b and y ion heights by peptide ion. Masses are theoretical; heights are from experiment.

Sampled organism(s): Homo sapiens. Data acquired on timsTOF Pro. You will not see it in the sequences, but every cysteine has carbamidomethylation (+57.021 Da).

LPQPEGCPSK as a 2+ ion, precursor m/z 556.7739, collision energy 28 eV
677.29 999 <y6>
331.20 976 <y3>
774.35 946 <y7>
548.25 802 <y5>
782.35 605 <b7>
339.20 538 <b3>
491.23 538 <y4>
999.46 462 <y9>
902.40 424 <y8>

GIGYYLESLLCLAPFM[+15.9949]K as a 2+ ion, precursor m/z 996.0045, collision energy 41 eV
538.27 999 <y4>
554.26 841 <b5>
441.22 619 <y3>
1382.70 506 <b12>
667.34 398 <b6>
609.31 341 <y5>
796.39 322 <b7>
996.50 322 <b9>

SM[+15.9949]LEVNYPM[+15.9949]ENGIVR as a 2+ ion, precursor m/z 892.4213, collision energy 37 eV
477.20 999 <b4>
931.47 879 <y8>
444.29 677 <y4>
853.38 677 <b7>
576.27 531 <b5>
690.31 531 <b6>
387.27 487 <y3>
1208.57 461 <y10>
558.34 367 <y5>
348.16 303 <b3>
1226.51 303 <b10>
1094.53 272 <y9>
687.38 215 <y6>
834.41 158 <y7>

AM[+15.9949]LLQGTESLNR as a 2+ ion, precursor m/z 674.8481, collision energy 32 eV
776.39 999 <y7>
332.16 836 <b3>
1017.53 609 <y9>
445.25 458 <b4>
904.45 303 <y8>
573.31 295 <b5>
219.08 250 <b2>
719.37 246 <y6>
731.38 246 <b7>
489.28 227 <y4>
1130.62 197 <y10>
618.32 155 <y5>
402.25 144 <y3>
860.42 45 <b8>

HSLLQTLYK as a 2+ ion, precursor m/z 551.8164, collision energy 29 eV
225.10 999 <b2>
310.18 820 <y2>
765.45 728 <y6>
451.27 703 <b4>
652.37 703 <y5>
965.57 617 <y8>
680.37 598 <b6>
579.32 586 <b5>
338.18 358 <b3>
423.26 351 <y3>
524.31 296 <y4>
956.52 290 <b8>
793.46 284 <b7>
878.53 278 <y7>

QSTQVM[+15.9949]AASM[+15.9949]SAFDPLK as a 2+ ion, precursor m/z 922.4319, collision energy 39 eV
544.27 999 <b5>
619.34 889 <y5>
777.41 872 <y7>
762.35 838 <b7>
690.38 779 <y6>
357.25 686 <y3>
317.15 618 <b3>
924.45 601 <y8>
1011.48 508 <y9>
1082.52 449 <y10>
472.28 432 <y4>
691.31 381 <b6>
920.41 381 <b9>
1153.56 364 <y11>
445.20 356 <b4>
1399.66 279 <y13>
1628.77 271 <y15>
833.38 262 <b8>

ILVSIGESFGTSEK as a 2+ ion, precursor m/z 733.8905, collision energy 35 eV
464.24 999 <y4>
363.19 991 <y3>
583.38 824 <b6>
946.52 633 <b9>
1141.54 524 <y11>
941.42 475 <y9>
1054.51 425 <y10>
884.40 408 <y8>
526.36 391 <b5>
1240.61 333 <y12>
755.36 175 <y7>
799.46 125 <b8>

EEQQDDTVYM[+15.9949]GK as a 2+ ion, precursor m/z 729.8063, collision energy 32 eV
613.30 999 <y5>
514.23 727 <y4>
714.35 579 <y6>
515.21 561 <b4>
829.38 491 <y7>
945.38 430 <b8>
387.15 403 <b3>
944.40 377 <y8>
351.17 368 <y3>

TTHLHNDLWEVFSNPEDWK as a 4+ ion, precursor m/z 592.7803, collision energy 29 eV
674.31 999 <y5>
624.29 876 <b10 2+>
559.77 860 <b9 2+>
410.19 769 <b7 2+>
466.73 716 <b8 2+>
1118.54 662 <b9>
625.79 636 <y10 2+>
511.73 625 <y8 2+>
337.66 619 <y5 2+>
340.16 545 <b3>
747.36 523 <b12 2+>
1247.58 518 <b10>
673.83 460 <b11 2+>
453.25 443 <b4>
875.39 443 <y7>
788.36 417 <y6>
448.22 411 <y3>
819.37 390 <b7>
1250.57 289 <y10>
590.30 272 <b5>
333.19 262 <y2>
932.46 246 <b8>
577.26 192 <y4>
704.35 192 <b6>
1022.46 48 <y8>